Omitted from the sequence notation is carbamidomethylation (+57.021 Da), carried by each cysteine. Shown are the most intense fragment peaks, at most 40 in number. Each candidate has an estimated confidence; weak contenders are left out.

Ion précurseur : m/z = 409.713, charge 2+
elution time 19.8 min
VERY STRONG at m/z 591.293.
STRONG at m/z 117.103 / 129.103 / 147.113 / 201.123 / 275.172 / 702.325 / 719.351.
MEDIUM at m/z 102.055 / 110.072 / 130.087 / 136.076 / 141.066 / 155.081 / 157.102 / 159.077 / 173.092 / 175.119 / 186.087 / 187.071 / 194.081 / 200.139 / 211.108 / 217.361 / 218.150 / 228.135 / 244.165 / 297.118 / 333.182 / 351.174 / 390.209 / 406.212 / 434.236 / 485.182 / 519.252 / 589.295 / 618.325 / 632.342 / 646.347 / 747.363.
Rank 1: VQANMGAK 99%
Explained intensity: 54%; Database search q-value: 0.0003; Protein: Methylmalonate-semialdehyde/malonate-semialdehyde dehydrogenase [acylating], mitochondrial (ALDH6A1, Q02252); Location: 280-287; Precursor neutral mass: 817.411 Da; Residues whose order the peaks leave open: A3-N4
Peaks accounted for: 129.103 is y1-H2O, 130.087 is y1-NH3, 147.113 is y1, 186.087 is internal-AN, 200.139 is a2, 201.123 is y2-NH3, 211.108 is b2-NH3, 218.150 is y2, 228.135 is b2, 275.172 is y3, 406.212 is y4, 591.293 is y6, 702.325 is y7-NH3, 719.351 is y7

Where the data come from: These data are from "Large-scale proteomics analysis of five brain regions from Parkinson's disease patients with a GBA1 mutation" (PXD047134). Species sampled: Homo sapiens. The sample: material: brain tissue; clinical group: idiopathic Parkinson's disease. Digestion was done with trypsin. Setup: Q Exactive HF, HCD.